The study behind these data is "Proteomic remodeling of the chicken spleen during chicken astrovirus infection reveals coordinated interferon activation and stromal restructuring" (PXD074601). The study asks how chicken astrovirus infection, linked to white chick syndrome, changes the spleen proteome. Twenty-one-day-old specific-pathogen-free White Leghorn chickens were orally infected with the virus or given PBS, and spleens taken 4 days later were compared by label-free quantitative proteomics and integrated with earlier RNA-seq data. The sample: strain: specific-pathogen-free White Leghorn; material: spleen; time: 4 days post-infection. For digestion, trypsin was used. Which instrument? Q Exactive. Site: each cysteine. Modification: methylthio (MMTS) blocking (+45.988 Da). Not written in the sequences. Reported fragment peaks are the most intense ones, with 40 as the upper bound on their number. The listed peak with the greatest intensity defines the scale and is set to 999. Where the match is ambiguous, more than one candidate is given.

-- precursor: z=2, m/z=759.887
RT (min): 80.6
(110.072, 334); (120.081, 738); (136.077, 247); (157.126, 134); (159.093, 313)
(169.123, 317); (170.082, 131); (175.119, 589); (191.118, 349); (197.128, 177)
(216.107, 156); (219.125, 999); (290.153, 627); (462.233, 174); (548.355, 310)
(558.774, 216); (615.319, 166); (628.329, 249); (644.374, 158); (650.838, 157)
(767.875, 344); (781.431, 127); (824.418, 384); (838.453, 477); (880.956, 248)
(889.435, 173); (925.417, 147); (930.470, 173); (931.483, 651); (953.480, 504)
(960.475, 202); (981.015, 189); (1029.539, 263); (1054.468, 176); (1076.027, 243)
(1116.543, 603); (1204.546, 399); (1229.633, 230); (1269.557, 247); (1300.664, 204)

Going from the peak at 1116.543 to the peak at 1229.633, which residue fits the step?
The observed gap, 113.090, agrees with the residue mass of leucine or isoleucine (L/I), 113.084.

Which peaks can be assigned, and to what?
[(175.119, "y1+ +R"), (644.374, "y5+"), (781.431, "y6+ +H"), (838.453, "y7+ +G"), (953.480, "y8+ +D"), (1116.543, "y9+ +Y"), (558.774, "y9++"), (1229.633, "y10+ +L"), (615.319, "y10++"), (1300.664, "y11+ +A"), (650.838, "y11++"), (290.153, "b3+ +AFA"), (191.118, "a2+"), (110.072, "immonium H"), (120.081, "immonium F"), (136.077, "immonium Y")]

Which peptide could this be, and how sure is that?
#1 AFALYDGHEQVLR (0.99)
Looks chimeric with: FVSQENMDNYLR/2 at m/z 758.35, with b4+ 462.233, y7+ 925.417, y8+ 1054.468, y10+ 1269.557